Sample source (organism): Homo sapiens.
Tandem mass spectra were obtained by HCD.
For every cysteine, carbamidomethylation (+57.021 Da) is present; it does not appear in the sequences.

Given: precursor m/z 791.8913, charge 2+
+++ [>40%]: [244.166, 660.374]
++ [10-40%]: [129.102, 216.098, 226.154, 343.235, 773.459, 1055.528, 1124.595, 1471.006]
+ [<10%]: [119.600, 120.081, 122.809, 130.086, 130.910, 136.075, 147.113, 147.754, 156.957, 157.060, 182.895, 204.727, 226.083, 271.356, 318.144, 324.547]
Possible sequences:
#1 [Acetyl]-NSQSTSYLPGYVPK (prob. 99%)
Mass error: +0.4 ppm; Measured neutral mass: 1581.768 Da
Ion assignments: y1 (147.113), y2 (244.166), y3 (343.235), y6 (660.374), y7 (773.459), y10 (1124.595), b1 (157.060), y1-H2O (129.102), y1-NH3 (130.086), y2-H2O (226.154), b2-H2O (226.083), a2 (216.098), internal PGY (318.144), Y immonium (136.075)